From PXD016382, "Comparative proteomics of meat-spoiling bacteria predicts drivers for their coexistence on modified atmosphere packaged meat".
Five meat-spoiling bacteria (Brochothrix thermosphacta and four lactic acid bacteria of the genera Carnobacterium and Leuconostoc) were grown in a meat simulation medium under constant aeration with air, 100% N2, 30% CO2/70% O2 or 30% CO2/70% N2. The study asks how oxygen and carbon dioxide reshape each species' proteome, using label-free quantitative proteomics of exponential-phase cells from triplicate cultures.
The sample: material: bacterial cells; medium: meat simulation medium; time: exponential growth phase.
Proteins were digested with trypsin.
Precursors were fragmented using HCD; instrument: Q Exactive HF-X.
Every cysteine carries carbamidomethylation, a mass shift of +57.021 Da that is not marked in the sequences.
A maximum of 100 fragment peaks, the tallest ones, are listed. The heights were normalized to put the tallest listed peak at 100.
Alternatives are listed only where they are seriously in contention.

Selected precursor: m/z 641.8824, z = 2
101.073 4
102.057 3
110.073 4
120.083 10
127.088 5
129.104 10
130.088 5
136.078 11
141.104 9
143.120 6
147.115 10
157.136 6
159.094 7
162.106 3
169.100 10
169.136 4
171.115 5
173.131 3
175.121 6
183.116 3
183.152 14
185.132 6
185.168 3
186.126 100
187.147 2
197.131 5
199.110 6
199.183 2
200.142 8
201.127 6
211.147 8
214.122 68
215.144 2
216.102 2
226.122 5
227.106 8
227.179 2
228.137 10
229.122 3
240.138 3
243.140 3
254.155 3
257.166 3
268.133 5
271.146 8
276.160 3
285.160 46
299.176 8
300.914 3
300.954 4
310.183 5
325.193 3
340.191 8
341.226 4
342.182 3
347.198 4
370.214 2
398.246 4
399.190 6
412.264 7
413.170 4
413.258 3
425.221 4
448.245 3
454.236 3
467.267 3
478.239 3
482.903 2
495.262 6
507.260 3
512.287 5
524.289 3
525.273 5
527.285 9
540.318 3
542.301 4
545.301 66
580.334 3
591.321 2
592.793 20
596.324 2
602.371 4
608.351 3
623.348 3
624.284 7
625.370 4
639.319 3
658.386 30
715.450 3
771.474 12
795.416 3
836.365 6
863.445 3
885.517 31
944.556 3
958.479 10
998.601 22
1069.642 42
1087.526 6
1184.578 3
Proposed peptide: NVALNILPTAEK [secure]
PTMs: none; Molecular formula: C57H99N15O18; Monoisotopic mass: 1281.7293 Da; Explained intensity: 68%; Bonds covered: 10 of 11; Observed mass: 1281.750 Da; Order not fixed by the main ion series: N1-V2
Labelled peaks: Imm-E 102.057 | y1-H2O 129.104 | y1-NH3 130.088 | internal VA-CO 143.120 | y1 147.115 | internal AL-CO 157.136 | internal VA 171.115 | internal LP-CO 183.152 | internal AL 185.132 | a2 186.126 | internal PT 199.110 | internal IL-CO 199.183 | internal LN-CO 200.142 | internal LP 211.147 | b2 214.122 | internal IL 227.179 | internal LN 228.137 | a3 257.166 | b3-NH3 268.133 | y2 276.160 | b3 285.160 | internal ALN 299.176 | internal LNI 341.226 | y3 347.198 | b4 398.246 | internal PTAE 399.190 | internal ALNI 412.264 | y4 448.245 | b5-NH3 495.262 | b5 512.287 | y5-H2O 527.285 | y5 545.301 | b6-NH3 608.351 | b6 625.370 | y6 658.386 | y7 771.474 | y8 885.517 | y9 998.601 | y10 1069.642
Another precursor seems to contribute: VPEYADIWYK (2+, m/z 642.33): b2 197.131 | y2 310.183 | y6 795.416 | y7 958.479 | y8 1087.526 | y9 1184.578